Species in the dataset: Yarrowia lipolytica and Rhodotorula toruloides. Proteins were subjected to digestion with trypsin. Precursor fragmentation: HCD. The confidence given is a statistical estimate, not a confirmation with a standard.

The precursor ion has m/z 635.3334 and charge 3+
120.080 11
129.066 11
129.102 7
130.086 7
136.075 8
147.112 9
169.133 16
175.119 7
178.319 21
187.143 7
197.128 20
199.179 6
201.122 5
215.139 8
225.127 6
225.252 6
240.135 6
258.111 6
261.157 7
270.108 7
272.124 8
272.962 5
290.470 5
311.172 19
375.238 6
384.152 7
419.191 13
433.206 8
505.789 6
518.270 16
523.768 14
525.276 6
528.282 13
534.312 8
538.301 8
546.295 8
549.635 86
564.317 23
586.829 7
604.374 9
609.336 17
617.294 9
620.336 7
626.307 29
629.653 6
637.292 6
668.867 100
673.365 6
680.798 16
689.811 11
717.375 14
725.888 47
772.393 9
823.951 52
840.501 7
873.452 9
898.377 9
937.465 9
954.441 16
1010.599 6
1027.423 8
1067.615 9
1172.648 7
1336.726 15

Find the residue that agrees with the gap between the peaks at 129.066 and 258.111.
The two peaks differ by 129.045; this matches glutamate (E), residue mass 129.043.

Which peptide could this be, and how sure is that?
  GAEPVNPGN[+0.9840]NLHVSGLSLK (fairly high)
  GAEPVNPGNN[+0.9840]LHVSGLSLK (very low)

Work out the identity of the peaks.
y1 = 147.112, y6 = 604.374, y8 = 840.501, y10 = 1067.615, y10^2 = 534.312, y12^2 = 620.336, y13 = 1336.726, y13^2 = 668.867, y14^2 = 725.888, y16^2 = 823.951, y16^3 = 549.635, b2 = 129.066, b3 = 258.111, y1-H2O = 129.102, y1-NH3 = 130.086, y14-NH3^2 = 717.375, p-NH3^3 = 629.653, int. PGN[+0.9840] = 270.108, int. PVN = 311.172, int. NPGN[+0.9840] = 384.152